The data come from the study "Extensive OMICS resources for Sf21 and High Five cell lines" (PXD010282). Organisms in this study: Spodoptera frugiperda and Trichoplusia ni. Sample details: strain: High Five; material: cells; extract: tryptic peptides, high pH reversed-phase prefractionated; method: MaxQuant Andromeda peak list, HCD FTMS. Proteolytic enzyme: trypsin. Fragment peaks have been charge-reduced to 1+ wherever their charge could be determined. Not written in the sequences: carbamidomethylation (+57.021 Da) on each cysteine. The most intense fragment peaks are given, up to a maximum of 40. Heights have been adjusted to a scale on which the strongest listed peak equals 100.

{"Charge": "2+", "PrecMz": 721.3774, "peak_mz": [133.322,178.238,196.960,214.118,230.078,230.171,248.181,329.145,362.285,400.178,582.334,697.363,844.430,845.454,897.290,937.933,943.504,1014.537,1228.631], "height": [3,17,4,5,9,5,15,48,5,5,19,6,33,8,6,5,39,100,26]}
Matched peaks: [(582.334, "y4"), (697.363, "y5 +D"), (844.430, "y6 +F"), (943.504, "y7 +V"), (1014.537, "y8 +A"), (1228.631, "y10 +DV"), (214.118, "b2 +VN"), (329.145, "b3 +D"), (230.078, "internal ND"), (400.178, "internal NDVA")]
Best hit: VNDVAVFDLFFR
Probability: 99%
Bond coverage: 7 of 11 | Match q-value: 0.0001 | Observed mass: 1440.740 Da